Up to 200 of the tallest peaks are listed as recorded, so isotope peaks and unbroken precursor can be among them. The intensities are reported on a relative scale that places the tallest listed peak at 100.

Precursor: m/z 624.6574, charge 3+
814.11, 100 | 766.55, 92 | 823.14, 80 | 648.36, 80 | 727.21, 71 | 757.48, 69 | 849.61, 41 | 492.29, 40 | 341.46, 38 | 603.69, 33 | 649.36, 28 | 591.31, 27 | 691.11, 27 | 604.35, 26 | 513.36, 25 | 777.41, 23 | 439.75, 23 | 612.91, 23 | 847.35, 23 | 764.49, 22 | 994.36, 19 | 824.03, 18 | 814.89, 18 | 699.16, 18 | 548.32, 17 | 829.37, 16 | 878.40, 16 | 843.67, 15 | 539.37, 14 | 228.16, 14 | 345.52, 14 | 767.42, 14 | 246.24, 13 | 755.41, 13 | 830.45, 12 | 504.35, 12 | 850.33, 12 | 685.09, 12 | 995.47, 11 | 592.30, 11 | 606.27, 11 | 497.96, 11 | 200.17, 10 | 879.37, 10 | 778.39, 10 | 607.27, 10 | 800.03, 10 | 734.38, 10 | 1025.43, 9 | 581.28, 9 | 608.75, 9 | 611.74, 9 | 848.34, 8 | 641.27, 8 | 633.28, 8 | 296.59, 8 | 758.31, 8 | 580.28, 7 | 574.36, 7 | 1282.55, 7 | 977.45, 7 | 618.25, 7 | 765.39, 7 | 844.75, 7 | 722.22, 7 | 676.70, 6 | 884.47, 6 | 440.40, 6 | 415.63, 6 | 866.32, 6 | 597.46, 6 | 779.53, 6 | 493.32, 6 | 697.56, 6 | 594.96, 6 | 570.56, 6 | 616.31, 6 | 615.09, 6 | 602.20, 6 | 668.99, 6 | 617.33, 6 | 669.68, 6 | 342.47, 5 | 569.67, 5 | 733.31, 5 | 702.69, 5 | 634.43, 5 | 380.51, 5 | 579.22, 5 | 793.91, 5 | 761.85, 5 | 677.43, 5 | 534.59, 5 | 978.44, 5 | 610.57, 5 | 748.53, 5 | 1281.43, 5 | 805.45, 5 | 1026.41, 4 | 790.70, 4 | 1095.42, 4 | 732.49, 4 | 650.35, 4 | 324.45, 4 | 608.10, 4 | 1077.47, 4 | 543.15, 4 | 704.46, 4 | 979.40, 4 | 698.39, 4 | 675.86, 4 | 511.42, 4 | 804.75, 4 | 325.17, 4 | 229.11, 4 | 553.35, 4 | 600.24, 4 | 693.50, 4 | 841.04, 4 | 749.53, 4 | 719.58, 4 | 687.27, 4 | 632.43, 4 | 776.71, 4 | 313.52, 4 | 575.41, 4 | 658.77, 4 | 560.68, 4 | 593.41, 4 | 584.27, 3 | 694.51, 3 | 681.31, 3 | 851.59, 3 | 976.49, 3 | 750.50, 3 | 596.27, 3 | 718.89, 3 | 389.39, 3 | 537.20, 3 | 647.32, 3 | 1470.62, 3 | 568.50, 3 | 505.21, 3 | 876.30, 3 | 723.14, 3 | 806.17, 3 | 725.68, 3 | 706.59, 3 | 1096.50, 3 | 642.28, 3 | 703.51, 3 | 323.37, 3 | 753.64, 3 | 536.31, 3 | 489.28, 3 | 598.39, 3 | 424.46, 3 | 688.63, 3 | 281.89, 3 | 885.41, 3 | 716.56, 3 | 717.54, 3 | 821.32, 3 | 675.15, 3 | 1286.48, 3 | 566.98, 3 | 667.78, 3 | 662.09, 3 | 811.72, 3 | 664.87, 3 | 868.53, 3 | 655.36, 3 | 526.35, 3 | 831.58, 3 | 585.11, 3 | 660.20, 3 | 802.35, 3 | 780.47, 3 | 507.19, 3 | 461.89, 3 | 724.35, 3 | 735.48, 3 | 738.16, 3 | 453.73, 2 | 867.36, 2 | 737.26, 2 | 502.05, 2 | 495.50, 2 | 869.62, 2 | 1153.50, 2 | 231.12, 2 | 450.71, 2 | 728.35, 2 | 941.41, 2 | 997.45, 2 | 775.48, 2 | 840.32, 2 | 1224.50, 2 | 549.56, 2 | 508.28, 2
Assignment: NLIYETLFTEGVM[+15.9949]VAR 99%
Modified residues: oxidation on M13
Chemical formula: C84H134N20O26S
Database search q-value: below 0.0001
Protein match: Plectin/eS10 N-terminal domain-containing protein (BEMITA_LOCUS1296, A0A9N9ZXQ0)
Residues: 27-42
Measured neutral mass: 1870.950 Da
Residues whose order the peaks leave open: N1-L2, E5-T6
Peak annotations: 246.24 = y2; 492.29 = y4; 591.31 = y5; 648.36 = y6; 777.41 = y7; 878.40 = y8; 439.75 = y8(2+); 1025.43 = y9; 513.36 = y9(2+); 685.09 = y12(2+); 766.55 = y13(2+); 823.14 = y14(2+); 228.16 = b2; 734.38 = b6; 847.35 = b7; 497.96 = b8(2+); 548.32 = b9(2+); 612.91 = b10(2+); 641.27 = b11(2+); 691.11 = b12(2+); 764.49 = b13(2+); 814.11 = b14(2+); 849.61 = b15(2+); 757.48 = y13-H2O(2+); 829.37 = b7-H2O; 539.37 = b9-H2O(2+); 603.69 = b10-H2O(2+); 755.41 = b13-H2O(2+); 200.17 = a2; 504.35 = b4 or y9-H2O(2+); 493.32 = y4 iso1; 592.30 = y5 iso1; 649.36 = y6 iso1; 735.48 = b6 iso1; 778.39 = y7 iso1; 848.34 = b7 iso1; 879.37 = y8 iso1; 1026.41 = y9 iso1

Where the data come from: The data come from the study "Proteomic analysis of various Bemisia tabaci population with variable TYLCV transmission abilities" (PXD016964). Taxonomy: Bemisia tabaci. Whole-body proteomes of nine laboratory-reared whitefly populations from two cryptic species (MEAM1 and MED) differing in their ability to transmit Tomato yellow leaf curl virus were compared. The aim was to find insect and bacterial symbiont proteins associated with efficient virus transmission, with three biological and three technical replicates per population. Digestion: trypsin. The measurements were made on LTQ Orbitrap Velos. Fragments were measured at unit resolution, so match them within 0.5 m/z.